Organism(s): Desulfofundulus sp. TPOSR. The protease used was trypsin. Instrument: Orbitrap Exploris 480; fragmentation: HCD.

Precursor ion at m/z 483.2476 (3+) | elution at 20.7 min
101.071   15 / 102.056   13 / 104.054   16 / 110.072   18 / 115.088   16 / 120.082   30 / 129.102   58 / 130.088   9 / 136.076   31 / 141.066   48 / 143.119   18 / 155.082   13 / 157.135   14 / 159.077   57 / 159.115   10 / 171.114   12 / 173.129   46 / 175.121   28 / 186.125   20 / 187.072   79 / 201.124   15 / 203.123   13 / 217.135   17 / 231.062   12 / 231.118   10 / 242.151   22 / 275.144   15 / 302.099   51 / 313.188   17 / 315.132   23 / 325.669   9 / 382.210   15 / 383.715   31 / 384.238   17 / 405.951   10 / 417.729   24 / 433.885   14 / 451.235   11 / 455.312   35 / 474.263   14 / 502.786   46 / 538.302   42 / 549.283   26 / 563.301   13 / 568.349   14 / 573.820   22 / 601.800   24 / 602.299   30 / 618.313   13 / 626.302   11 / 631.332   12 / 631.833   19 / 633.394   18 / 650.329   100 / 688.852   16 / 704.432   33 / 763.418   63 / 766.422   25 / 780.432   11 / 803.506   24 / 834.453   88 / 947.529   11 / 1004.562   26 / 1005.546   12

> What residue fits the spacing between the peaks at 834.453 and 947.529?
That is a gap of 113.076, so it matches leucine or isoleucine (L/I) (residue mass 113.084).

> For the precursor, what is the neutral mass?
Take the m/z, subtract 1.00728, multiply what remains by 3, and you get 1446.721 Da.

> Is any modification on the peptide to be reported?
Modifications to report: none.

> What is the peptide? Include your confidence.
ADDAAGLAISEKMR
ID confidence: 0.99
Alternatives: none close

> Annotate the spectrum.
102.056 -> Imm-E, 104.054 -> Imm-M, 143.119 -> GL-CO internal, 159.077 -> a2, 171.114 -> GL internal, 173.129 -> IS-CO internal, 175.121 -> y1, 187.072 -> b2, 201.124 -> IS internal, 231.062 -> DD internal, 242.151 -> AGL internal, 302.099 -> b3, 313.188 -> AAGL internal, 315.132 -> DAAG internal, 325.669 -> y5²⁺, 382.210 -> y6²⁺, 417.729 -> y7²⁺, 474.263 -> y8²⁺, 502.786 -> y9²⁺, 538.302 -> y10²⁺, 563.301 -> y4, 573.820 -> y11²⁺, 631.332 -> y12²⁺, 650.329 -> y5, 688.852 -> y13²⁺, 763.418 -> y6, 834.453 -> y7, 947.529 -> y8, 1004.562 -> y9

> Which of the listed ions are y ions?
y1, y4, y5, y6, y7, y8, y9, y10, y11, y12 and y13.

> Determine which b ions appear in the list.
b2 and b3.